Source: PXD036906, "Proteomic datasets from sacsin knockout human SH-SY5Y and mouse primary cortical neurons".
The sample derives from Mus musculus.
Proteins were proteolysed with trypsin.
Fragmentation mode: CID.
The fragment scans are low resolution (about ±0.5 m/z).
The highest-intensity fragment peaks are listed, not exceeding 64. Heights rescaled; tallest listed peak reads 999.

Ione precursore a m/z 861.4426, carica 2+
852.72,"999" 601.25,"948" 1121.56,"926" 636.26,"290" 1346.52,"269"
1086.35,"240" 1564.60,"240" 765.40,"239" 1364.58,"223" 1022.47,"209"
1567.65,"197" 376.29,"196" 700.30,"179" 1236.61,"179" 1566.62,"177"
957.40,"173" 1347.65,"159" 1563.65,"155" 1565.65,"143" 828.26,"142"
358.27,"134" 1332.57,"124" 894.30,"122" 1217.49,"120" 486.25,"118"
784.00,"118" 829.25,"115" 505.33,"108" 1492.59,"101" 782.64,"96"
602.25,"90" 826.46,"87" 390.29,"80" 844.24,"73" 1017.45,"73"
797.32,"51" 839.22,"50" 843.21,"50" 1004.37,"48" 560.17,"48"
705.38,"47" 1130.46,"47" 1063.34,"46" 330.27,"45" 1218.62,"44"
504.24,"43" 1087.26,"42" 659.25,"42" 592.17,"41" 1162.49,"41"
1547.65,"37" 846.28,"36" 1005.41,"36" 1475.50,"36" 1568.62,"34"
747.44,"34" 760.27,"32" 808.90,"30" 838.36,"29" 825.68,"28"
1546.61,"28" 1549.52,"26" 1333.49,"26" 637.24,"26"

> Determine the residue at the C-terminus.
K, lysine.

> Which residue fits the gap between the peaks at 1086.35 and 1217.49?
The peaks are 131.14 apart, matching methionine (M) with residue mass 131.04.

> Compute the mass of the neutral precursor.
In daltons, 1720.871, from (m/z − 1.00728) × 2.

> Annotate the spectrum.
330.27 (a1); 358.27 (b1 or y1-H2O); 376.29 (y1); 486.25 (b2); 505.33 (y2); 601.25 (b3); 602.25 (b3 M+1); 636.26 (y3); 637.24 (y3 M+1); 700.30 (b4); 747.44 (y4-H2O); 765.40 (y4); 828.26 (b5); 852.72 (precursor-H2O^2); 894.30 (y5); 957.40 (b6); 1004.37 (y6-H2O); 1022.47 (y6); 1086.35 (b7); 1087.26 (b7 M+1); 1121.56 (y7); 1217.49 (b8); 1236.61 (y8); 1346.52 (b9); 1347.65 (b9 M+1); 1364.58 (y9)

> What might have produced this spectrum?
(+229.16)-QQDVQEEMEK(+229.16)
P(correct): 99%

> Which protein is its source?
Tetratricopeptide repeat protein 5 (Ttc5, Q99LG4), residues 43 to 52.